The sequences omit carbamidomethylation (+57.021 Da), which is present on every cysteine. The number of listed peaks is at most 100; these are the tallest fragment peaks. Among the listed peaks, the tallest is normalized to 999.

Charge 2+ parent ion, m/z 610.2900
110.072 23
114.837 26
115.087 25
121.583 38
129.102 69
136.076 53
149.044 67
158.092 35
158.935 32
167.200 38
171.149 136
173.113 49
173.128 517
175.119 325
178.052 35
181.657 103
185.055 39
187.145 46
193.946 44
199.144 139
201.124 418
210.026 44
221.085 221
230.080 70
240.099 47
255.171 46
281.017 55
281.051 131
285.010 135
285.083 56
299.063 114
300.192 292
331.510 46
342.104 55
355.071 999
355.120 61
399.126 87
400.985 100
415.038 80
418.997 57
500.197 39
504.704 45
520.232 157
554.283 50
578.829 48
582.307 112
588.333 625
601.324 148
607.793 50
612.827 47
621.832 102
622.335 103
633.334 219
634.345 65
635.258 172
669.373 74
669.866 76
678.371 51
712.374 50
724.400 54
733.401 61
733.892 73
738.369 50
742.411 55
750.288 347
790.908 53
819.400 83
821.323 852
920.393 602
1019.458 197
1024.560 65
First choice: SLVVADDCQGR
Match confidence: 99%
PTMs: only the fixed ones | Chemical formula: C48H82N16O19S | Theoretical neutral mass: 1218.5663 Da | Bond coverage: 7 of 10 | Protein: Putative HTH-type transcriptional regulator Rv0890c (Rv0890c, P9WMG1) | Position in protein: 278-288 | Taxon: Mycobacterium tuberculosis | Neutral mass: 1218.565 Da | Order not fixed by the main ion series: S1-L2, C8-G10
Fragment assignments:
158.092  y1-NH3
171.149  internal VV-CO
173.128  a2
175.119  y1
199.144  internal VV
201.124  b2
300.192  b3
520.232  y4
635.258  y5
750.288  y6
821.323  y7
920.393  y8
1019.458  y9

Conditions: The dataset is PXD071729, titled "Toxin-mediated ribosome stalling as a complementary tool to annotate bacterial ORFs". Material from Mycobacterium tuberculosis H37Rv was analysed. The protein sample was treated with trypsin for digestion. The instrument in this experiment was Orbitrap Eclipse.